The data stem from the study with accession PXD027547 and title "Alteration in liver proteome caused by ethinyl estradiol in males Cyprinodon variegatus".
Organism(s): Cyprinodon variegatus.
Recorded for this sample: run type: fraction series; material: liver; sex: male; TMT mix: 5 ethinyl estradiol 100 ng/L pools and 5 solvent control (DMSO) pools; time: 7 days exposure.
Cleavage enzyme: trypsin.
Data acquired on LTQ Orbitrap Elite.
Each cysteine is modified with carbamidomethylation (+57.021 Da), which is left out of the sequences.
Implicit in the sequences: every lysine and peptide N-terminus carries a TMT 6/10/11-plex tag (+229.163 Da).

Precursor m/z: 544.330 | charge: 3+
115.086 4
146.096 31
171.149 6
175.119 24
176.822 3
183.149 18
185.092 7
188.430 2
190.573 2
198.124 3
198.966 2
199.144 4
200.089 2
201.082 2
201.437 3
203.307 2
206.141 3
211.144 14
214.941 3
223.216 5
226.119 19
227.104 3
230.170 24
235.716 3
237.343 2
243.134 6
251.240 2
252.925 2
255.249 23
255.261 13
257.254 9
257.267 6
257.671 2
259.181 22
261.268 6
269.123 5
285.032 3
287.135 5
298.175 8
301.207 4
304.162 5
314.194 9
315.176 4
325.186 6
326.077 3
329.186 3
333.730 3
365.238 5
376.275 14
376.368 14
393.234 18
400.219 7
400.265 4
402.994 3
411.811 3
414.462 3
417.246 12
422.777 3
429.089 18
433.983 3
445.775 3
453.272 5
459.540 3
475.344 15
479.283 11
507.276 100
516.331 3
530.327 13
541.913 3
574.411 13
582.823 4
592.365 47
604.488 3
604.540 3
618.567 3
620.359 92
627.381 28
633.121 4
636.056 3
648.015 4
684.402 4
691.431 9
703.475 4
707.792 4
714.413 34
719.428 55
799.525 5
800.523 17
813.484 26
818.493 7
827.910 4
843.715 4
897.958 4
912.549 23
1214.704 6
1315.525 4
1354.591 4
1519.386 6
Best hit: YNLVVVSPILER
P(correct): 0.99
Lower-ranked matches: none
Modified residues: only the fixed ones
Calculated mass: 1629.9657 Da
Share of listed intensity explained: 61%
Bonds covered: 11 of 11
From protein: Beta-ureidopropionase (A0A3Q2FY25)
Taxon: Cyprinodon variegatus
Residues whose order the peaks leave open: none
Fragment assignments: 175.12 (y1); 304.16 (y2); 417.25 (y3); 530.33 (y4); 627.38 (y5); 314.19 (y5²⁺); 714.41 (y6); 813.48 (y7); 912.55 (y8); 393.23 (b1); 507.28 (b2); 620.36 (b3); 719.43 (b4); 818.49 (b5); 287.14 (y2-NH3); 400.22 (y3-NH3); 365.24 (a1); 479.28 (a2); 592.37 (a3); 691.43 (a4); 171.15 (int(VV-CO)); 183.15 (int(PI-CO)); 185.09 (int(SP)); 199.14 (int(VV)); 211.14 (int(PI)); 243.13 (int(LE)); 298.18 (int(SPI)); 453.27 (int(PILE)); 230.17 (whole tag)